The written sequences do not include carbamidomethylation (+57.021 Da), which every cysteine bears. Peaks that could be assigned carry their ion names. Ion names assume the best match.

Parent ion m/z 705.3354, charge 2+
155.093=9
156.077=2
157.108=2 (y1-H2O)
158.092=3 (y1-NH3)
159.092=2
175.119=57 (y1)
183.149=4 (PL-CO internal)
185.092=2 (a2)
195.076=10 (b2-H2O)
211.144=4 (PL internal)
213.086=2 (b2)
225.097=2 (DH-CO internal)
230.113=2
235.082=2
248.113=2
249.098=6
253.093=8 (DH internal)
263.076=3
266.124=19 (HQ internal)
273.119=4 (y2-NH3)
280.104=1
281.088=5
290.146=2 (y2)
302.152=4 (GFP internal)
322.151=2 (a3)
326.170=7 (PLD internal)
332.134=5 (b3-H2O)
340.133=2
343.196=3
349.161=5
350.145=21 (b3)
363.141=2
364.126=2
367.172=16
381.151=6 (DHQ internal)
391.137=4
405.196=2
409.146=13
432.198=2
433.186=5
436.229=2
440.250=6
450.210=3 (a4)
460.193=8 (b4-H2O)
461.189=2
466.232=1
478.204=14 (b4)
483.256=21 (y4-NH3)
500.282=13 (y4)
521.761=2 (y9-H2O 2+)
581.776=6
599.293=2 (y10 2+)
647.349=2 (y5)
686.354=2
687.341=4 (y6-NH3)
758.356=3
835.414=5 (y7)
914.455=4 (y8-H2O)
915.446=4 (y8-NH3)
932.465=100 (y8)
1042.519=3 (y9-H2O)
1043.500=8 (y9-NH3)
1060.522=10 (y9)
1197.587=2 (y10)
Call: PDHQPMGFPLDR
Confidence in the match: 99%
Close rivals: none
Elemental formula: C62H92N18O18S
Precursor error: +0.3 ppm
Explained intensity: 77%
Cleavages seen: 8 of 11
Peptide ends: one end was not made by the enzyme
Stretches of unproven order: P1-D2, M6-G7, P9-L10

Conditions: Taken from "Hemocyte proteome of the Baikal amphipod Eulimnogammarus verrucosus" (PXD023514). Experimental condition: organism: Eulimnogammarus verrucosus; material: hemocytes. The proteins underwent trypsin digestion. The instrument used was Q Exactive.